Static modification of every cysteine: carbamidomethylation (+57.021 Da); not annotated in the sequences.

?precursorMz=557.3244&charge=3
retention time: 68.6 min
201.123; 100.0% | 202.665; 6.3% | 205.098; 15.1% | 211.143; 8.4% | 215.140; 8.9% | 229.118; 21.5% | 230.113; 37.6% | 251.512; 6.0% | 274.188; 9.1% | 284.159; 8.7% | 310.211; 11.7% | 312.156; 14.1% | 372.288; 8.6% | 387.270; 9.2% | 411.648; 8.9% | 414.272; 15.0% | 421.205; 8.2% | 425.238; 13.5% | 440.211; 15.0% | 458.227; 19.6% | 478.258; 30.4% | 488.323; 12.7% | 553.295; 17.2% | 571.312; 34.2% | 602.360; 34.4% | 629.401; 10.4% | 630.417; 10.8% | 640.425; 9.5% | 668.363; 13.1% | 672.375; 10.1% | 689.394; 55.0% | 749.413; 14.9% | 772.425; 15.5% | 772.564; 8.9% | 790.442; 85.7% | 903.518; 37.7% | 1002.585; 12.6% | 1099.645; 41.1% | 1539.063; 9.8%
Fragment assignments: 201.123 a2 | 211.143 int LP | 215.140 int LT | 229.118 b2 | 230.113 int TQ | 274.188 y2 | 310.211 int LPV | 312.156 b3-H2O | 387.270 y3 | 440.211 b4-H2O | 458.227 b4 | 488.323 y4 | 553.295 b5-H2O | 571.312 b5 | 602.360 y5 | 668.363 b6 | 672.375 y6-NH3 | 689.394 y6 | 749.413 b7-H2O | 772.425 y7-H2O | 790.442 y7 | 903.518 y8 | 1002.585 y9 | 1099.645 y10
ID: DLTQLPVITSNTIVR (confidence 0.99)
Mods: none | Intensity explained: 79% | Bond coverage: 11 of 14 | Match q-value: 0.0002 | Order not fixed by the main ion series: D1-L2, T3-Q4, V14-R15

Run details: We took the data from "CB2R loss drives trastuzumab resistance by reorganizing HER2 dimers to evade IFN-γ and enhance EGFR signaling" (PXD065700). Source organism: Homo sapiens. HEK293T cells stably expressing HER2, HA-tagged CB2R, or both, and wild-type cells, were used in co-immunoprecipitation proteomics to find proteins that interact with each receptor alone or with the HER2-CB2R heterodimer. The work belongs to a study of how CB2R loss drives trastuzumab resistance in HER2+ breast cancer. Protein digestion was performed with trypsin. Recorded with HCD fragmentation (instrument: Q Exactive).